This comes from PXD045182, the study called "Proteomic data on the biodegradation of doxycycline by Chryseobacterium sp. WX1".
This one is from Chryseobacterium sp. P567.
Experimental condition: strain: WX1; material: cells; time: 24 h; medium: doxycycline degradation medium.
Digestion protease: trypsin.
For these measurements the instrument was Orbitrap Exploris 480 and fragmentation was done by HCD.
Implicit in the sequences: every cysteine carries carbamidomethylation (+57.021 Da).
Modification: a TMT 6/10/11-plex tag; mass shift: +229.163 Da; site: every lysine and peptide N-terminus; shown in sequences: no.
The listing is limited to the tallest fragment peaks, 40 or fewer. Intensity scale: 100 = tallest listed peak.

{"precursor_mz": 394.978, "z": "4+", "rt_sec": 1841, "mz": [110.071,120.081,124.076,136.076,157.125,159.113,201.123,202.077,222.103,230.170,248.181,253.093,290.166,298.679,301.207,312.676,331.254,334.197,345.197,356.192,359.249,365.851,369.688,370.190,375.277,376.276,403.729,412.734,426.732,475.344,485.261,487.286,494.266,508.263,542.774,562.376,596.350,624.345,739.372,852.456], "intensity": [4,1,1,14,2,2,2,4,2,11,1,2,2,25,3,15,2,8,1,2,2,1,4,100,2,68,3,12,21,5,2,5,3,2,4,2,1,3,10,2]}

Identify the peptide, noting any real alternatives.
#1 AWHDLYSVK [0.99]

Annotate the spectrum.
b4++ = 370.19, y1 = 376.28, b5++ = 426.73, b3++ = 312.68, Y immonium = 136.08, whole tag = 230.17, b4 = 739.37, y2 = 475.34, b2 = 487.29, b7-H2O++ = 542.77, H immonium = 110.07, b3 = 624.35, b1 = 301.21, b5 = 852.46, HD internal = 253.09, b6++ = 508.26, y3 = 562.38, y1-NH3 = 359.25, a3 = 596.35

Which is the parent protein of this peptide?
S9 family peptidase (EU348_11230, A0A411DMX8, Chryseobacterium indologenes), residues 158 to 166.

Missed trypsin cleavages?
No.

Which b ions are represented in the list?
b1, b2, b3, b4, b5 and b6.